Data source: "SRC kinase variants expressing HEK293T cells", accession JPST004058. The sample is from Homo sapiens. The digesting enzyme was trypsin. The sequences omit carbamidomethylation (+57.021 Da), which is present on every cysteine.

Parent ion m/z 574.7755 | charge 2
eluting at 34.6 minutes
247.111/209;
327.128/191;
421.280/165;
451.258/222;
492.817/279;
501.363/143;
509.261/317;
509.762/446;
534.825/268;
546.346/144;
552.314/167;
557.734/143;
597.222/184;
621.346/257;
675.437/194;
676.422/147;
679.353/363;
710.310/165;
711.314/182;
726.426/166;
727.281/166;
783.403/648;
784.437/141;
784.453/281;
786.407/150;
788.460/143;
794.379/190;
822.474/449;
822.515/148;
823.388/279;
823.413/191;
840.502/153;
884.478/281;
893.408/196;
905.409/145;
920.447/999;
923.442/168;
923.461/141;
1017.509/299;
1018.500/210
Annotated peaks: y5 = 597.222, y6 = 710.310, y7 = 823.388, y8 = 920.447, y9 = 1017.509, y9²⁺ = 509.261, b5 = 552.314, y8-H3PO4 = 822.474, int. PPLI = 421.280
Best match: MPPLIADS[Phospho]PK, 99%
Theoretical neutral mass: 1147.5348 Da
Cleavages seen: 5 of 9
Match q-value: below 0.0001
Protein match: 5'-AMP-activated protein kinase catalytic subunit alpha-2 (PRKAA2, P54646)
Location: 370-379
Organism: Homo sapiens